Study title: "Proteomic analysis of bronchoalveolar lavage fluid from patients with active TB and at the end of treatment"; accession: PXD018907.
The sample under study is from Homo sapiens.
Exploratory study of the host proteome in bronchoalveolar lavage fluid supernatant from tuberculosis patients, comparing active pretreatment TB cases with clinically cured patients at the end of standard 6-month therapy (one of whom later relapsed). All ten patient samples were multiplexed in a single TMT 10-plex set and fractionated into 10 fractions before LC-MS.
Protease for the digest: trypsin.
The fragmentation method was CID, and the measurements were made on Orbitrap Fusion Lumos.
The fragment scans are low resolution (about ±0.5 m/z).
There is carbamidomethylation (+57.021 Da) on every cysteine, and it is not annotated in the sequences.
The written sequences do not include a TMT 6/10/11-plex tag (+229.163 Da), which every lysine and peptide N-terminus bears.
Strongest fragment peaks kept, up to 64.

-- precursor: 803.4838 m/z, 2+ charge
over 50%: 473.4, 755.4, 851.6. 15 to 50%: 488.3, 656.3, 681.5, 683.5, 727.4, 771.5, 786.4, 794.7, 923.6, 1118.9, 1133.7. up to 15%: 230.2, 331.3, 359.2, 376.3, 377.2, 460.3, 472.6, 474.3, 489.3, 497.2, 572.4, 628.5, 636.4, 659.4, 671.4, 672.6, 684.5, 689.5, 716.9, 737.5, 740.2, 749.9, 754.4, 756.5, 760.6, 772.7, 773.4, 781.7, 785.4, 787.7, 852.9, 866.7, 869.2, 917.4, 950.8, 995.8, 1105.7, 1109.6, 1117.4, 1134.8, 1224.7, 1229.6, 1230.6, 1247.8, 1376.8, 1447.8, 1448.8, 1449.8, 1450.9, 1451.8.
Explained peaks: [(851.6, "y6"), (755.4, "b5"), (473.4, "y2"), (1118.9, "y9"), (488.3, "b2"), (683.5, "y4"), (794.7, "parent-H2O++"), (1133.7, "b9"), (656.3, "b4"), (727.4, "a5"), (923.6, "b7"), (376.3, "y1"), (1230.6, "b10"), (756.5, "b5 M+1"), (737.5, "y5-NH3 or b5-H2O"), (359.2, "b1"), (489.3, "b2 M+1"), (460.3, "a2"), (1134.8, "b9 M+1"), (474.3, "y2 M+1"), (684.5, "y4 M+1"), (1247.8, "y10"), (1105.7, "a9"), (331.3, "a1"), (377.2, "y1 M+1")]
Suggested sequence: EEPAVPAPLPK
Assignment confidence: 0.99
Chemical formula: C69[13C]8H126N14[15N]2O20; Error: -0.8 ppm; Intensity explained: 68%; Bond coverage: 7 of 10; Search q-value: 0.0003; Taxon: Homo sapiens; Cleavage: one end was not made by the enzyme; Order taken from the database: P3-A4, P6-A7, P8-L9